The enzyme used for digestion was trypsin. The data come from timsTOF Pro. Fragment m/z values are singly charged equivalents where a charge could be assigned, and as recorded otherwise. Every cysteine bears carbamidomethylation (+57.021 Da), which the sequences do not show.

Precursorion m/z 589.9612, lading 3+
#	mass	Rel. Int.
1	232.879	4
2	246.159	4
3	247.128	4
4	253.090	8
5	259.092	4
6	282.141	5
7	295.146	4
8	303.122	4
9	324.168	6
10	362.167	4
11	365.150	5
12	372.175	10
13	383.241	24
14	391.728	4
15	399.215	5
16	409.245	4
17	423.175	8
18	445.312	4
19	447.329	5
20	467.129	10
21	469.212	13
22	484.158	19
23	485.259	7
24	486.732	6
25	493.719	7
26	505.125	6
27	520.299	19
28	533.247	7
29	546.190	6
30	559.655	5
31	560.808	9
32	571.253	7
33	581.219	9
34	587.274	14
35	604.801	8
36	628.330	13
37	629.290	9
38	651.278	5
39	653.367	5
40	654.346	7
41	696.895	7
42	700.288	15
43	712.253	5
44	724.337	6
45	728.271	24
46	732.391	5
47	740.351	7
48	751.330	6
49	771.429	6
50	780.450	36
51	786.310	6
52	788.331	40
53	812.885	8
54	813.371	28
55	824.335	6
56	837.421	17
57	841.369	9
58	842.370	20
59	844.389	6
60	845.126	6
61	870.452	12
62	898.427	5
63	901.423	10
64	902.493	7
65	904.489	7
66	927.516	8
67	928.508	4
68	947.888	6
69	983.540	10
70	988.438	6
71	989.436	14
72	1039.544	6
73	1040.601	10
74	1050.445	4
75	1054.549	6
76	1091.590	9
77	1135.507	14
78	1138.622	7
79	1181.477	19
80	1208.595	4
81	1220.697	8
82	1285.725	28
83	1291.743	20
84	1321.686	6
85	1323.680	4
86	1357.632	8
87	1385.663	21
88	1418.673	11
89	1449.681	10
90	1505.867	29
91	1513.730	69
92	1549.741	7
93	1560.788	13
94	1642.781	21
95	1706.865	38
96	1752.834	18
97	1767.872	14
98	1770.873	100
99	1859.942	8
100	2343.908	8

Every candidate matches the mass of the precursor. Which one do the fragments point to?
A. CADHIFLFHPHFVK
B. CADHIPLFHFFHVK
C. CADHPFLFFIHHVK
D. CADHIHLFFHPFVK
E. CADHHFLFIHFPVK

Which one? C, CADHPFLFFIHHVK. Number of matched b and y ions: 1 for A, 3 for B, 12 for C, 1 for D and 1 for E.

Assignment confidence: 99%
Marked peaks:
* 383.241 = y3
* 484.158 = b4
* 520.299 = y4
* 581.219 = b5
* 700.288 = a6
* 728.271 = b6
* 780.450 = y6
* 813.371 = a7
* 841.369 = b7
* 927.516 = y7
* 988.438 = b8
* 1040.601 = y8
* 1135.507 = b9
* 1385.663 = b11
* 1767.872 = parent